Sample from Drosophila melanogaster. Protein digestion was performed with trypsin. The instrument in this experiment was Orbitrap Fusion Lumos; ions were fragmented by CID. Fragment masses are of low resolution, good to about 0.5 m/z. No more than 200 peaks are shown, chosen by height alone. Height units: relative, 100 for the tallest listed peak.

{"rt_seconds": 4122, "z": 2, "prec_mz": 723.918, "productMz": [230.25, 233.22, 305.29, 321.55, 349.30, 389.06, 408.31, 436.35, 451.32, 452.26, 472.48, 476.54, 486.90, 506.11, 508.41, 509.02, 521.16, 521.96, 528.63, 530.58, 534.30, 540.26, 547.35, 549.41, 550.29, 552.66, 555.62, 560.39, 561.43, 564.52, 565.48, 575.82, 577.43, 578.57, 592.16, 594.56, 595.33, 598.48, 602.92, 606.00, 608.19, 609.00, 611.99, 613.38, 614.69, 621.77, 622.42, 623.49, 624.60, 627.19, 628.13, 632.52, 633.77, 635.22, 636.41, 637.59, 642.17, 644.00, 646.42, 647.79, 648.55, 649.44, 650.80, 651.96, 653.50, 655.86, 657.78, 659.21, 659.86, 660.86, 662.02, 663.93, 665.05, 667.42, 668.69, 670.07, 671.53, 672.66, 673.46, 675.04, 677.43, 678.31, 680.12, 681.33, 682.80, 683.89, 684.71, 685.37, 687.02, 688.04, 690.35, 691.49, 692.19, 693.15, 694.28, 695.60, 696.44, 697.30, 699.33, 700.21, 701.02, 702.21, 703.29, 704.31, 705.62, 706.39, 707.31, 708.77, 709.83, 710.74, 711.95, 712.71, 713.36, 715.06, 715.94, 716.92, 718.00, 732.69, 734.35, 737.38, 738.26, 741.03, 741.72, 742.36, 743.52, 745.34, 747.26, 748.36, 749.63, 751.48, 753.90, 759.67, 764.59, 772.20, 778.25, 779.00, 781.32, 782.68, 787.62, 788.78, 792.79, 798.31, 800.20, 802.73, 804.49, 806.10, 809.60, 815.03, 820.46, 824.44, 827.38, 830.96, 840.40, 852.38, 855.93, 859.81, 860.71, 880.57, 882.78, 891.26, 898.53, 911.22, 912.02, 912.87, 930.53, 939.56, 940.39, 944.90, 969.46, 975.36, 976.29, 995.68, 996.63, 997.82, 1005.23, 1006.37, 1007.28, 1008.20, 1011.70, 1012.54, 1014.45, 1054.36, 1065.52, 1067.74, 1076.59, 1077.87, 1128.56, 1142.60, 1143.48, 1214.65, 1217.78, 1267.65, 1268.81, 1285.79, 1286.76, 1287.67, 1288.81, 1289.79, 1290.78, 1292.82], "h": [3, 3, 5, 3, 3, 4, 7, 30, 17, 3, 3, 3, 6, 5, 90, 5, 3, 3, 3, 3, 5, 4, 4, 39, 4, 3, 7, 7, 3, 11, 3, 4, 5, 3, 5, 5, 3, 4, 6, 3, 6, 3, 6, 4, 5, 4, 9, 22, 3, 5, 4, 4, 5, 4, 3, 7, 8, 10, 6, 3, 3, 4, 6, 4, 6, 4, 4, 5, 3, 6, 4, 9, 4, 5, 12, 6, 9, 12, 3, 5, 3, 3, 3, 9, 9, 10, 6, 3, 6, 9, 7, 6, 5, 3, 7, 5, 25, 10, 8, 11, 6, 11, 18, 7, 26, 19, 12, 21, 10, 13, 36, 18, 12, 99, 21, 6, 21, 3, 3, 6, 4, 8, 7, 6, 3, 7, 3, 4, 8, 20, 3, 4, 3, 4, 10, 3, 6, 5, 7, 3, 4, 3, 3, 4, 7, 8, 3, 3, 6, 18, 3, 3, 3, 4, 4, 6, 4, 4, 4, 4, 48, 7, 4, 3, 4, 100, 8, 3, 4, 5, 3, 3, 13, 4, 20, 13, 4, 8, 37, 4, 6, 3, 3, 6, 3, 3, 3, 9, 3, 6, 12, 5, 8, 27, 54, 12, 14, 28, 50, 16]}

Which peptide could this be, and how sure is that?
(tmtpro)-MIFQDGK(tmtpro)
Probability correct: 0.98

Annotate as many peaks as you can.
m/z 408.31: a1
m/z 436.35: b1
m/z 451.32: y1
m/z 452.26: y1 iso1
m/z 508.41: y2
m/z 549.41: b2
m/z 550.29: b2 iso1
m/z 623.49: y3
m/z 624.60: y3 iso1
m/z 696.44: b3
m/z 697.30: b3 iso1
m/z 715.06: prec-18^2+
m/z 751.48: y4
m/z 824.44: b4
m/z 880.57: y5-18
m/z 898.53: y5
m/z 939.56: b5
m/z 940.39: b5 iso1
m/z 996.63: b6
m/z 997.82: b6 iso1
m/z 1011.70: y6
m/z 1012.54: y6 iso1

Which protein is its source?
Larval serum protein 1 beta chain (Lsp1beta, P11996), residues 545 to 551.

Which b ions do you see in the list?
b1, b2, b3, b4, b5 and b6.

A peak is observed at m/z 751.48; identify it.
The peak at m/z 751.48 is y4: the last 4 residues (QDGK), charge 1+.